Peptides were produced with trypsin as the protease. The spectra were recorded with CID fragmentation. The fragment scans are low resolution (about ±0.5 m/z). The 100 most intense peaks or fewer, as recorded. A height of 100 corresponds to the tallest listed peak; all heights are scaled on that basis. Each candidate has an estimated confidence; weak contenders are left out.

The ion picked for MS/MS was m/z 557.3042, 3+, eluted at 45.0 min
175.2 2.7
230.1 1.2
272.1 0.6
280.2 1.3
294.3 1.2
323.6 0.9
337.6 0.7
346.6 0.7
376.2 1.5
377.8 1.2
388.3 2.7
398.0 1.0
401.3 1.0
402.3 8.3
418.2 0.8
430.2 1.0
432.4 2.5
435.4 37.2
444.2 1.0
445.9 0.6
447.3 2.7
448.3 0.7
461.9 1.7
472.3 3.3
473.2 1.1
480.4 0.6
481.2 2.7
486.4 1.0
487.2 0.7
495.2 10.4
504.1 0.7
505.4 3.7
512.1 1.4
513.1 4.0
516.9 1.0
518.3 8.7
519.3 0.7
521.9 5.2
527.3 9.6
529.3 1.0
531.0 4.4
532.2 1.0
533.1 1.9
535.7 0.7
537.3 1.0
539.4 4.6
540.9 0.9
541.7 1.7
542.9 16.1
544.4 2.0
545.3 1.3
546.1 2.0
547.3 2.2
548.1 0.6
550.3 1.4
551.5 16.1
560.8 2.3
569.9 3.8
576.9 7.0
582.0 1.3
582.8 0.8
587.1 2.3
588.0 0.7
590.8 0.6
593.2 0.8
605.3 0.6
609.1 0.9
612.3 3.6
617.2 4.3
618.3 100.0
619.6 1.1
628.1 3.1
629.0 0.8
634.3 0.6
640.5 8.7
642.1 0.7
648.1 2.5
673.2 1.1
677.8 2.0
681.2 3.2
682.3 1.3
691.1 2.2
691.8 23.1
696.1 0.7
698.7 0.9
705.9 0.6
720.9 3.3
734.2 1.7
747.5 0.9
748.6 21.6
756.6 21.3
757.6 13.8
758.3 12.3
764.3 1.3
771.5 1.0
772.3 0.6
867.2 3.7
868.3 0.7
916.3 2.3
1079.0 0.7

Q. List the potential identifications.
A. [+229.1629]-K[+229.1629]SEGEMDFLR (almost certain)

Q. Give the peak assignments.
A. y1 at 175.2; b3++ at 402.3; y3 at 435.4; b5++ at 495.2; parent-H2O+++ at 551.5; b6++ at 560.8; b7++ at 618.3; y5 at 681.2; y5 iso1 at 682.3; b8++ at 691.8; b9++ at 748.6; y7 at 867.2; y7 iso1 at 868.3